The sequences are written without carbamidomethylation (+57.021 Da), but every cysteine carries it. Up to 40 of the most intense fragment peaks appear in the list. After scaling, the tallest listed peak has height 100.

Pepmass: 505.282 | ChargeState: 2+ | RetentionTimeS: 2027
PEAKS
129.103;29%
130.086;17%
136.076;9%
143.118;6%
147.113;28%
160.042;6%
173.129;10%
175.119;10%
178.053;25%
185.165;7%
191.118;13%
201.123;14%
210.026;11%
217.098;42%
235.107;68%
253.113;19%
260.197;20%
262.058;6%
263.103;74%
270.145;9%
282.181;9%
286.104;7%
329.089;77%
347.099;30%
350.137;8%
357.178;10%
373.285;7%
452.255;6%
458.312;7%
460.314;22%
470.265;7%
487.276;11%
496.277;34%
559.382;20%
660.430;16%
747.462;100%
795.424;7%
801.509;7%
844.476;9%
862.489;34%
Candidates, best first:
#1 FDSTVSLLK - 0.99
PTMs: none
Calculated monoisotopic mass: 1008.5492 Da
Share of listed intensity explained: 60%
Bonds covered: 8 of 8
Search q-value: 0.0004
Protein's organism: Dictyostelium discoideum
Order not shown by the fragments: none
Ion assignments: 129.103 -> y1-H2O, 130.086 -> y1-NH3, 147.113 -> y1, 173.129 -> internal TV-CO, 201.123 -> internal TV, 235.107 -> a2, 260.197 -> y2, 263.103 -> b2, 350.137 -> b3, 373.285 -> y3, 460.314 -> y4, 496.277 -> parent-H2O^2, 559.382 -> y5, 660.430 -> y6, 747.462 -> y7, 844.476 -> y8-H2O, 862.489 -> y8

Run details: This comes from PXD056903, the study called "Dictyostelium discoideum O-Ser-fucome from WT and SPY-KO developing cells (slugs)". The sample material stems from Dictyostelium discoideum. The sample: strain: AX3; genotype: wild type; treatment: immunoprecipitation with anti-O-Ser-fucose antibody; extract: anti-FOS immunoprecipitate. The digesting enzyme was trypsin. How were the spectra acquired? On Q Exactive Plus, using HCD.